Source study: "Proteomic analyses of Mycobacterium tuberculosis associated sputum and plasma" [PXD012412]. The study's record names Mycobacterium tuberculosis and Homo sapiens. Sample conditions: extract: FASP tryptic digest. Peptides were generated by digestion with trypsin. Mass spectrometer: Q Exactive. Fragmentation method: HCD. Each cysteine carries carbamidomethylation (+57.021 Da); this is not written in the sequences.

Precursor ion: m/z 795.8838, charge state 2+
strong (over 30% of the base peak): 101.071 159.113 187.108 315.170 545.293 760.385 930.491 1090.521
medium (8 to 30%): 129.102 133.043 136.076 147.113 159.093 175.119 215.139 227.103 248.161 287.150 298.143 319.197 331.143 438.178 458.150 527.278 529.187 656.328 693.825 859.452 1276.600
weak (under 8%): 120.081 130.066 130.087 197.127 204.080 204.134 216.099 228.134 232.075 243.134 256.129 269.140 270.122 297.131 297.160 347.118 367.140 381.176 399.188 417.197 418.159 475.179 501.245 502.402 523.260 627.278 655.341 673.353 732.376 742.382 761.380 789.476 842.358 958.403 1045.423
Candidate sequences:
1) SVQWCAVSQPEATK (99%)
Mods: only the fixed ones; Chemical formula: C68H107N19O23S; Precursor error: +1.4 ppm; Share of listed intensity explained: 76%; Cleavages seen: 11 of 13; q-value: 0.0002; Protein match: Lactotransferrin (LTF, P02788); Position in protein: 24-37; Measured neutral mass: 1589.753 Da; Residues the ladder does not order: S1-V2, P10-E11
Annotation: 147.113 y1, 248.161 y2, 319.197 y3, 545.293 y5, 673.353 y6, 760.385 y7, 859.452 y8, 930.491 y9, 1090.521 y10, 1276.600 y11, 187.108 b2, 315.170 b3, 501.245 b4, 129.102 y1-H2O, 130.087 y1-NH3, 527.278 y5-H2O, 655.341 y6-H2O, 656.328 y6-NH3, 693.825 y12-H2O^2+, 298.143 b3-NH3, 159.113 a2, 204.080 int. CA-CO, 216.099 int. SQ, 227.103 int. PE, 228.134 int. VQ, 232.075 int. CA, 331.143 int. CAV, 347.118 int. WC, 399.188 int. PEAT, 475.179 int. QWC, 101.071 imm Q, 133.043 imm C(cam), 159.093 imm W